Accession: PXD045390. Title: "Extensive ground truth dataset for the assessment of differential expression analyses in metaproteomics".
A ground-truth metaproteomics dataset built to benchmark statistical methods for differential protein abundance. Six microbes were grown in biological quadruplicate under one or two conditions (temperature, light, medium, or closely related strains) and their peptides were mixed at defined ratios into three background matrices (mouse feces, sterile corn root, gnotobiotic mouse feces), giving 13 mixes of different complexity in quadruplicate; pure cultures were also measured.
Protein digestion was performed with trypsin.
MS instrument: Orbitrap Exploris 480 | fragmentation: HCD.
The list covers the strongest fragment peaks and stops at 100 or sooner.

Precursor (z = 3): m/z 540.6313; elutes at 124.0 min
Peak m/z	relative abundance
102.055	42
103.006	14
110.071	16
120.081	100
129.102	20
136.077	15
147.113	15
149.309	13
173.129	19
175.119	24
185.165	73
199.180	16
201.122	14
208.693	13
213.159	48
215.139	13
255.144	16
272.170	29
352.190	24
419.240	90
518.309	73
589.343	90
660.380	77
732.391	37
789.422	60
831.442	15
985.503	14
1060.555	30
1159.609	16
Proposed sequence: LVFSLGDVEAAVFPR
Probability: 90%
Other contenders: LVFSLGDIDAAVFPR - 10%
PTMs: none
Monoisotopic mass: 1618.8719 Da
Matched intensity: 79%
Annotated peaks, taking the likeliest candidate: 175.119 -> y1 | 272.170 -> y2 | 419.240 -> y3 | 518.309 -> y4 | 589.343 -> y5 | 660.380 -> y6 | 789.422 -> y7 | 213.159 -> b2 | 732.391 -> b7 | 255.144 -> y2-NH3 | 985.503 -> y9-H2O | 185.165 -> a2 | 173.129 -> int(SL-CO) | 201.122 -> int(SL) | 102.055 -> immonium E | 120.081 -> immonium F